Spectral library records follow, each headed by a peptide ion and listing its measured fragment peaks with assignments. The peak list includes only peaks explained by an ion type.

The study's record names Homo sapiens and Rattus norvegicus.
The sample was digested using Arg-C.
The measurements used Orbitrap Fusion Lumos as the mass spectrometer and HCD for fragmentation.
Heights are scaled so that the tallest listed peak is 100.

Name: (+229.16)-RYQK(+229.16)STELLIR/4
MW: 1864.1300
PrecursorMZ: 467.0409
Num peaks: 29
112.087 9 Imm-R-NH3
136.075 23 Imm-Y
158.092 20 y1-NH3
175.119 100 y1
193.641 9 b1^2+
199.181 18 int(LL-CO)
227.177 9 int(LL)
230.171 80 whole tag
271.175 9 y2-NH3
288.207 17 y2
401.287 26 y3
451.270 43 b7^3+
462.789 10 precursor-NH3^4+
488.962 18 b8^3+
509.320 16 b4-NH3^2+
514.375 34 y4
526.662 28 b9^3+
532.317 15 b2-NH3
549.339 16 b2
564.349 11 b10^3+
603.361 10 b6-NH3^2+
643.423 17 y5
660.374 11 b3-NH3
667.886 23 b7-NH3^2+
676.399 27 b7^2+
732.938 19 b8^2+
744.475 18 y6
789.496 10 b9^2+
831.511 23 y7
Est. probability: 99%

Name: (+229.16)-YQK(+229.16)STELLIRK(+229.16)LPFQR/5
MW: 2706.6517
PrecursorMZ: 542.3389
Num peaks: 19
136.075 32 Imm-Y
175.118 53 y1
230.170 100 whole tag
393.234 19 b1
439.779 13 b3^2+
483.296 11 b4^2+
505.006 41 y10^3+
521.296 15 b2
524.813 9 b5-H2O^2+
530.280 8 y4-NH3
533.819 9 b5^2+
547.301 38 y4
578.860 14 y7-NH3^2+
598.344 83 b6^2+
635.402 37 y8-NH3^2+
654.885 34 b7^2+
691.947 12 y9-NH3^2+
711.432 11 b8^2+
748.486 8 y10-NH3^2+
Est. probability: 99%